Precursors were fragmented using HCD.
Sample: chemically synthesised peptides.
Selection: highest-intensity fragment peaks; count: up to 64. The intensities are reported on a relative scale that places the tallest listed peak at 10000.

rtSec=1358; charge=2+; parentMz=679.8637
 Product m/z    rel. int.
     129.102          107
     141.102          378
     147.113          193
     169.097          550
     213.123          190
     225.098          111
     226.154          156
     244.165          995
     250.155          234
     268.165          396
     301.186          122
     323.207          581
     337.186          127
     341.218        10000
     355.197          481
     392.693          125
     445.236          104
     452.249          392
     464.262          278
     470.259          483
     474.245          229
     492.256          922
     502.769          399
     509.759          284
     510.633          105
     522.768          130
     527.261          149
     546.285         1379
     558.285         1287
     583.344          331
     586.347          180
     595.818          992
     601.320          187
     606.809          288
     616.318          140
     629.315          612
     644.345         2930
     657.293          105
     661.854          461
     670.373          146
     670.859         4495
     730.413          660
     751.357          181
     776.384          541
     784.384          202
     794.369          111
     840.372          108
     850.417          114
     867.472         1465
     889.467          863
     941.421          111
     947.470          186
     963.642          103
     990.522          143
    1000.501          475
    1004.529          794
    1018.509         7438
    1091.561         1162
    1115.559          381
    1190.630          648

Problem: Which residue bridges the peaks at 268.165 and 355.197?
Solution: Difference 87.032, in line with serine (S) (residue mass 87.032).

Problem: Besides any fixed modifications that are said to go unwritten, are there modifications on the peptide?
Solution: No, none to report.

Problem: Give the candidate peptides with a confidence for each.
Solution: APVSHHFLEPPK [confident]

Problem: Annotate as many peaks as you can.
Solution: y_1-H2O = 129.102, a_2 = 141.102, y_1 = 147.113, b_2 = 169.097, internal SH = 225.098, y_2-H2O = 226.154, y_2 = 244.165, b_3-H2O = 250.155, b_3 = 268.165, y_3-H2O = 323.207, b_4-H2O = 337.186, y_3 = 341.218, b_4 = 355.197, b_8²⁺ = 445.236, y_4-H2O = 452.249, a_5 = 464.262, y_4 = 470.259, b_5-H2O = 474.245, b_5 = 492.256, y_8²⁺ = 502.769, b_9²⁺ = 509.759, internal HFLE = 527.261, y_9²⁺ = 546.285, b_10²⁺ = 558.285, y_5 = 583.344, y_10²⁺ = 595.818, a_6 = 601.320, b_11²⁺ = 606.809, b_6 = 629.315, y_11²⁺ = 644.345, parent-H2O²⁺ = 670.859, y_6 = 730.413, b_7 = 776.384, y_7 = 867.472, b_8 = 889.467, b_9-H2O = 1000.501, y_8 = 1004.529, b_9 = 1018.509, y_9 = 1091.561, b_10 = 1115.559, y_10 = 1190.630

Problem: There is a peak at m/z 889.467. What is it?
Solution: The ion at m/z 889.467 is b_8, corresponding to the first 8 residues (APVSHHFL), charge 1+.